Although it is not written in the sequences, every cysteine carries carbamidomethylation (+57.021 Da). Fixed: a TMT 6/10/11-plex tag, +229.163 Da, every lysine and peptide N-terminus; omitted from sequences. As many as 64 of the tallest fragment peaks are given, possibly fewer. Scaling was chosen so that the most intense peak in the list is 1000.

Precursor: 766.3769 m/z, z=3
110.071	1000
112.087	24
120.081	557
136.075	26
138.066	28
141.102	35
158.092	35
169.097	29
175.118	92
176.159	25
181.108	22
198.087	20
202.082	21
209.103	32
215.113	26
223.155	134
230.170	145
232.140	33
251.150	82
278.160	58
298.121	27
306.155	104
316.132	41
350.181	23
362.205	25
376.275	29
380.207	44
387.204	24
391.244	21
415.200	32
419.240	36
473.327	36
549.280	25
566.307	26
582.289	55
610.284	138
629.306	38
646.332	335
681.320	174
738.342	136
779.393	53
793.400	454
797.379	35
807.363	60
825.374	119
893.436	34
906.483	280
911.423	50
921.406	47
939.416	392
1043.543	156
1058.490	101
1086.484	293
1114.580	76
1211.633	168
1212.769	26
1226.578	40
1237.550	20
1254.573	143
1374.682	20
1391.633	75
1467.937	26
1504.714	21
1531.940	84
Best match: CGYAGSNFPAHIFPSMVGR
Probability correct: 0.99
PTMs: only the fixed ones
Error: +0.2 ppm
Matched intensity: 92%
Cleavages seen: 14 of 18
From protein: Uncharacterized protein (NEMVEDRAFT_v1g186733, A7S7W1)
Location: 20-38
Protein's organism: Nematostella vectensis
Peak annotations: 110.07: imm. H; 112.09: imm. R-NH3; 120.08: imm. F; 136.08: imm. Y; 141.10: int PA-CO; 158.09: y1-NH3+; 169.10: int PA; 175.12: y1+; 181.11: int AH-CO; 202.08: int SN; 209.10: int AH; 215.11: y2-NH3+; 223.16: int HI-CO; 230.17: whole tag; 232.14: y2+; 251.15: int HI; 298.12: int PSM-H2O; 306.16: int PAH; 316.13: int PSM; 362.21: a1+; 415.20: int PSMV; 419.24: int PAHI; 549.28: y5+; 566.31: int PAHIF; 582.29: a3+; 610.28: b3+; 629.31: y6-NH3+; 646.33: y6+; 681.32: b4+; 738.34: b5+; 793.40: y7+; 797.38: a6+; 807.36: b6-H2O+; 825.37: b6+; 906.48: y8+; 911.42: a7+; 921.41: b7-H2O+; 939.42: b7+; 1043.54: y9+; 1058.49: a8+; 1086.48: b8+; 1114.58: y10+; 1211.63: y11+; 1226.58: a10+; 1237.55: b10-NH3+; 1254.57: b10+; 1391.63: b11+; 1504.71: b12+

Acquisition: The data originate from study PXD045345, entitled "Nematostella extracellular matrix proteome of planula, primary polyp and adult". Taxonomy: Nematostella vectensis. Recorded for this sample: material: decellularized mesoglea (extracellular matrix). The proteins had been digested by trypsin. Acquisition was done on Q Exactive.